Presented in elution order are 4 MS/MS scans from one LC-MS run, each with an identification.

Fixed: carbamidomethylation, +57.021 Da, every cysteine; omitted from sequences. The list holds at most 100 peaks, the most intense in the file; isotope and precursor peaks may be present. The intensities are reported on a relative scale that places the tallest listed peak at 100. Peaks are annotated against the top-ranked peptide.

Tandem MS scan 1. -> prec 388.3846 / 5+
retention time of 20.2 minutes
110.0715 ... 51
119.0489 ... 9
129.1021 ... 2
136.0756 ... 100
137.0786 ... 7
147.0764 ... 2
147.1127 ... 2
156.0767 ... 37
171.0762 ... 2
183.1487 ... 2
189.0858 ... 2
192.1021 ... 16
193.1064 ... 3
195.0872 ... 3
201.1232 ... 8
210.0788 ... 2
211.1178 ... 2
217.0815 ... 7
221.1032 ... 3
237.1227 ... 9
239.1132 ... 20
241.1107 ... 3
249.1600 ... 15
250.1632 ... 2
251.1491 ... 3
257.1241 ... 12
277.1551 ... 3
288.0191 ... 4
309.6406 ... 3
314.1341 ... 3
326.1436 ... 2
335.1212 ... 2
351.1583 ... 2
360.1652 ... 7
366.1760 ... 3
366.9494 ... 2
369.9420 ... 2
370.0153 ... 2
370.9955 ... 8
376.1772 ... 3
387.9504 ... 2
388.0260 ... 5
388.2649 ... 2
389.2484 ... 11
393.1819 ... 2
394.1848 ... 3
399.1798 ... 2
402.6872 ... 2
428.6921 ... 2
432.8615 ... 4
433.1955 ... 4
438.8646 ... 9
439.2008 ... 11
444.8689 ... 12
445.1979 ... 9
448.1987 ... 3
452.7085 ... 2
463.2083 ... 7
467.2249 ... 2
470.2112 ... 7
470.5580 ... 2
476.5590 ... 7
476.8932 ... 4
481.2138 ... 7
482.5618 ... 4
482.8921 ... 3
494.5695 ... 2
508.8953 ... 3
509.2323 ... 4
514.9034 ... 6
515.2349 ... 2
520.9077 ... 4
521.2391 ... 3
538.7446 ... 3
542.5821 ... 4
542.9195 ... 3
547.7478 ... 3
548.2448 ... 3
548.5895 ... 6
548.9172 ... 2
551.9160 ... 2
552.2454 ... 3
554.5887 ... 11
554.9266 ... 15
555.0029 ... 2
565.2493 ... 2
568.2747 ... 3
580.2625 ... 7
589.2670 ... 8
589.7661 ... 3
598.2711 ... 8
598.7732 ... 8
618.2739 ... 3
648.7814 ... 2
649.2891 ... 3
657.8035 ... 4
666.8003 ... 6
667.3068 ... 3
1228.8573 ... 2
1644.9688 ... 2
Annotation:
- immonium Y, 136.0756
- immonium H, 110.0715
- y1, 156.0767
- y2-H2O, 239.1132
- y14+++ 13C, 554.9266
- a2, 249.1600
- y11+++, 444.8689
- y2, 257.1241
- y14+++, 554.5887
- y10++, 598.2711
- y10++ 13C, 598.7732
- y10-H2O++, 589.2670
- int. TD, 217.0815
- y6++, 360.1652
- y4-H2O, 463.2083
- immonium Y 13C, 137.0786
- y4, 481.2138
- y8-H2O++, 470.2112
- y11++, 666.8003
- y13+++, 520.9077
- y12+++, 482.5618
- y10-H2O++ 13C, 589.7661
- y9-H2O++, 538.7446
- y5, 618.2739
- y4++, 241.1107
- y5++, 309.6406
- int. DIH, 366.1760
- y9++ 13C, 548.2448
- y12+++ 13C, 482.8921
- y11++ 13C, 667.3068
- int. IH, 251.1491
- y3, 394.1848
- y13+++ 13C, 521.2391
- y3-H2O, 376.1772
- y9++, 547.7478
- b2, 277.1551
- y7++, 428.6921
- int. THS, 326.1436
- int. TDIH, 467.2249
- a2 13C, 250.1632
- int. TD-CO, 189.0858
- y6-H2O++, 351.1583
- y10+++, 399.1798
ID: LYTDIHTHTHTHSHTH [firm, 99%]
Theoretical neutral mass: 1936.8929 Da
Explained intensity: 64%
Protein match: Fibroblast growth factor receptor-like 1 (FGFRL1, Q8N441)
Location: 474-489
Protein's organism: Homo sapiens
Neutral mass: 1936.887 Da

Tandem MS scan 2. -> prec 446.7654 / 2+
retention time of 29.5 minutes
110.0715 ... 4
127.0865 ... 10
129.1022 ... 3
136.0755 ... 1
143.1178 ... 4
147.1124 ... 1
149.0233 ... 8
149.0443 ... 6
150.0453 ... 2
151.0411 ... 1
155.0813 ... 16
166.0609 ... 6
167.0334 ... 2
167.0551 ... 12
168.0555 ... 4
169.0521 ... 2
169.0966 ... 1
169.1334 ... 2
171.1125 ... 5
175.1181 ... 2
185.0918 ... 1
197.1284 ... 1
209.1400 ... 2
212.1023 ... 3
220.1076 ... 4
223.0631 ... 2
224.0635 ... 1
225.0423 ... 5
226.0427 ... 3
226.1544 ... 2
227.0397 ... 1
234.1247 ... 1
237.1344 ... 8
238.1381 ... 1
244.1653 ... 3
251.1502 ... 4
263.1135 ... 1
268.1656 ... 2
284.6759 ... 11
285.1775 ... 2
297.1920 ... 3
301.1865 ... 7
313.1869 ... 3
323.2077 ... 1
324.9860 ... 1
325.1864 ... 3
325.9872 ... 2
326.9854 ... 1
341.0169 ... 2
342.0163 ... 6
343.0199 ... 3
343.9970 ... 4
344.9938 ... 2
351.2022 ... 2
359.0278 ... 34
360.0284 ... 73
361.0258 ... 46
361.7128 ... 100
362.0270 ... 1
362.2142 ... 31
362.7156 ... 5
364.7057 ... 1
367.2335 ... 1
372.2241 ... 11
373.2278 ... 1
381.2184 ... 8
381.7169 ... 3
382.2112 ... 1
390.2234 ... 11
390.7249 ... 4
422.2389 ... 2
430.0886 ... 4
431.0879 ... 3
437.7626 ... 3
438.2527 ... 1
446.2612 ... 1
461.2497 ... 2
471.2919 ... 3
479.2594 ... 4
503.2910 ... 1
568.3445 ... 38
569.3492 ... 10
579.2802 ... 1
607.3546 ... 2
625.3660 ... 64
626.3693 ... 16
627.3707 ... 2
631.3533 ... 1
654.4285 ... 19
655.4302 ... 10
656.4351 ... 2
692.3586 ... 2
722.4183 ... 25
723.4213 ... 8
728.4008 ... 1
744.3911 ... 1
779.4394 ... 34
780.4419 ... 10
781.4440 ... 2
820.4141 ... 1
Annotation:
- y8++, 361.7128
- y7, 625.3660
- y6, 568.3445
- y9, 779.4394
- y8++ 13C, 362.2142
- y8, 722.4183
- y7 13C, 626.3693
- int. GP, 155.0813
- y4, 372.2241
- y9++, 390.2234
- y6++, 284.6759
- int. GP-CO, 127.0865
- y9 13C, 780.4419
- y6 13C, 569.3492
- y8 13C, 723.4213
- y3, 301.1865
- b2, 171.1125
- y8++ 13C2, 362.7156
- y9++ 13C, 390.7249
- int. PGPVAG, 479.2594
- a2, 143.1178
- y5, 471.2919
- y2, 244.1653
- int. GPG, 212.1023
- y7++, 313.1869
- y1-H2O, 129.1022
- b4, 325.1864
- a4, 297.1920
- parent-H2O++, 437.7626
- int. PGPV, 351.2022
- y7 13C2, 627.3707
- y2-H2O, 226.1544
- b3, 268.1656
- int. PV-CO, 169.1334
- y6++ 13C, 285.1775
- y9 13C2, 781.4440
- b5, 422.2389
- y1, 147.1124
- b9-H2O, 728.4008
- y4 13C, 373.2278
- parent-NH3++, 438.2527
- b8-H2O, 631.3533
- int. PV, 197.1284
ID: LGPGPVAGPK [firm, 99%]
Theoretical neutral mass: 891.5178 Da
Explained intensity: 60%
Protein match: Fibroblast growth factor receptor-like 1 (FGFRL1, Q8N441)
Location: 460-469
Protein's organism: Homo sapiens
Neutral mass: 891.516 Da

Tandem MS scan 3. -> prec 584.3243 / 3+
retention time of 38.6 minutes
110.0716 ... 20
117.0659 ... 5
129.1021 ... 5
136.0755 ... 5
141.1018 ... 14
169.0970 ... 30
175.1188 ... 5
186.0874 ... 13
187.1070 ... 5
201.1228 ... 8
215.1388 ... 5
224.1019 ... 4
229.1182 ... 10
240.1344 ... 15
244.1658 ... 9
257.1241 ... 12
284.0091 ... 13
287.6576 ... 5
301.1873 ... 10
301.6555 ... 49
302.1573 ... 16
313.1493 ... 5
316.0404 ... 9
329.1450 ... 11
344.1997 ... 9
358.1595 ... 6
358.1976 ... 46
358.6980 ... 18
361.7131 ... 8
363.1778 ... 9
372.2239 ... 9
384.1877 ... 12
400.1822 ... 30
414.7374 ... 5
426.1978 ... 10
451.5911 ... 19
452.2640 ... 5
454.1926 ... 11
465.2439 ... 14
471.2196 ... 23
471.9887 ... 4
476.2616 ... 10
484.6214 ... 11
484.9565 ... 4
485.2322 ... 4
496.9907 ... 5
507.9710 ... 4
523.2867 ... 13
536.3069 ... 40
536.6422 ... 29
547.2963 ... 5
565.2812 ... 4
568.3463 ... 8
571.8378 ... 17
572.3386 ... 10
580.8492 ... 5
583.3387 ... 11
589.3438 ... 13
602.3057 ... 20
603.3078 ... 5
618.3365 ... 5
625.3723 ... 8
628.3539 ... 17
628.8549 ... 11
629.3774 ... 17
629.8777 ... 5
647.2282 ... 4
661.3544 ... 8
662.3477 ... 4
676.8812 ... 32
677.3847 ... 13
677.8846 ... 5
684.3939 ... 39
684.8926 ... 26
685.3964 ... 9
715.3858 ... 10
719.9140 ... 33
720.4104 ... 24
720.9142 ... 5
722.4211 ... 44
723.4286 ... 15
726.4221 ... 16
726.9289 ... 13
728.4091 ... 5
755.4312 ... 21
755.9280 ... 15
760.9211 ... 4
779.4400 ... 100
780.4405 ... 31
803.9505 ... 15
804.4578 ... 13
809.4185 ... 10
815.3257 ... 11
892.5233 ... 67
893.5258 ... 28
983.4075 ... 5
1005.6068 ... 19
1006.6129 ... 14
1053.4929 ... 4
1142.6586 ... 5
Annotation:
- y9, 779.4400
- y10, 892.5233
- y8, 722.4211
- y17+++, 536.3069
- y14++, 684.3939
- y15++, 719.9140
- y9 13C, 780.4405
- y17+++ 13C, 536.6422
- y10 13C, 893.5258
- y14++ 13C, 684.8926
- y15++ 13C, 720.4104
- y16++, 755.4312
- immonium H, 110.0716
- int. PAAPQH, 602.3057
- y11, 1005.6068
- y12++, 571.8378
- y17++, 803.9505
- y16++ 13C, 755.9280
- int. PAA, 240.1344
- y8 13C, 723.4286
- y11 13C, 1006.6129
- int. PAAPQ, 465.2439
- y17++ 13C, 804.4578
- int. PQHLL, 589.3438
- b5, 384.1877
- y12++ 13C, 572.3386
- y3, 301.1873
- int. PQHL, 476.2616
- int. PQH, 363.1778
- y14++ 13C2, 685.3964
- y2, 244.1658
- y4, 372.2239
- y6, 568.3463
- y8++, 361.7131
- y7, 625.3723
- b4, 313.1493
- int. PAAPQH 13C, 603.3078
- y1-H2O, 129.1021
- a2, 117.0659
- y12, 1142.6586
- y15++ 13C2, 720.9142
- b3-H2O, 224.1019
ID: GSPAAPQHLLGPGPVAGPK [firm, 99%]
Theoretical neutral mass: 1749.9526 Da
Explained intensity: 55%
Protein match: Fibroblast growth factor receptor-like 1 (FGFRL1, Q8N441)
Location: 451-469
Protein's organism: Homo sapiens
Neutral mass: 1749.951 Da

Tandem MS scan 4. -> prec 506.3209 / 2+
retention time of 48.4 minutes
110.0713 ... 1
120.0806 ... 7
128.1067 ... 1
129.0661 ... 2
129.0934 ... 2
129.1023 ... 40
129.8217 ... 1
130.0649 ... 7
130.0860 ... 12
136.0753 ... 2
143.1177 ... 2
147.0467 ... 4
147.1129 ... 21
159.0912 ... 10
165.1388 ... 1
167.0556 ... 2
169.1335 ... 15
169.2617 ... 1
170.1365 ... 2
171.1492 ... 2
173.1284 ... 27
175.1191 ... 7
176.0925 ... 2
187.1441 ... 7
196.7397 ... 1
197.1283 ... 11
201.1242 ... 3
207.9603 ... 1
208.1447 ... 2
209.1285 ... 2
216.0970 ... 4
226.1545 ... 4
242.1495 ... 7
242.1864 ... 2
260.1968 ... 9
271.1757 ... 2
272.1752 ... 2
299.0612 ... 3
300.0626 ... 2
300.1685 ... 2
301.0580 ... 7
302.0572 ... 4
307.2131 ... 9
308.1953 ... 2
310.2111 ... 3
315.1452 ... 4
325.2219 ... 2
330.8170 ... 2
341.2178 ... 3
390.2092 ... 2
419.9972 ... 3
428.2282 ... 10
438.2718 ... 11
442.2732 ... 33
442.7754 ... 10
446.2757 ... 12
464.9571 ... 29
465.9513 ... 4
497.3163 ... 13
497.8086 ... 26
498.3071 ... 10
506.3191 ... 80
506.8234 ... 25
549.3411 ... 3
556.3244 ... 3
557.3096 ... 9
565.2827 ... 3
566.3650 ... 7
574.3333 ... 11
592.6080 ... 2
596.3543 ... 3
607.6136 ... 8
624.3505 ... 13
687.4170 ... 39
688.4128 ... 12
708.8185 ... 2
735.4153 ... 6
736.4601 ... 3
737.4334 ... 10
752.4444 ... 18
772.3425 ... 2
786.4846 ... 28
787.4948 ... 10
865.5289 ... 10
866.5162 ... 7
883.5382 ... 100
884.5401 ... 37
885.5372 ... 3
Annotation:
- y7, 883.5382
- parent++, 506.3191
- y1-H2O, 129.1023
- y5, 687.4170
- y7 13C, 884.5401
- y7++, 442.2732
- y6, 786.4846
- parent-NH3++, 497.8086
- parent++ 13C, 506.8234
- y1, 147.1129
- b6, 752.4444
- int. PV-CO, 169.1335
- int. PVIQW, 624.3505
- parent-H2O++, 497.3163
- y1-NH3, 130.0860
- y3, 446.2757
- int. PV, 197.1283
- y4, 574.3333
- int. PVIQ, 438.2718
- parent-NH3++ 13C, 498.3071
- int. PVIQWL, 737.4334
- b7, 865.5289
- int. IQW, 428.2282
- immonium W, 159.0912
- y7++ 13C, 442.7754
- y6 13C, 787.4948
- y2, 260.1968
- b3-H2O, 307.2131
- y4-NH3, 557.3096
- b5, 566.3650
- int. IQ, 242.1495
- y7-NH3, 866.5162
- b6-NH3, 735.4153
- b2, 226.1545
- int. QW, 315.1452
- y7 13C2, 885.5372
- int. VIQ, 341.2178
- y4-H2O, 556.3244
- int. PVI, 310.2111
- b5-NH3, 549.3411
- b3, 325.2219
- b2-H2O, 208.1447
- int. WL, 300.1685
- int. WL-CO, 272.1752
- y2-H2O, 242.1864
- b3-NH3, 308.1953
- b2-NH3, 209.1285
- int. PV-CO 13C, 170.1365
ID: KPVIQWLK [firm, 99%]
Theoretical neutral mass: 1010.6277 Da
Explained intensity: 80%
Protein match: Fibroblast growth factor receptor-like 1 (FGFRL1, Q8N441)
Location: 275-282
Protein's organism: Homo sapiens
Neutral mass: 1010.627 Da

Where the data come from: The sample derives from Homo sapiens. Fragmentation method: HCD.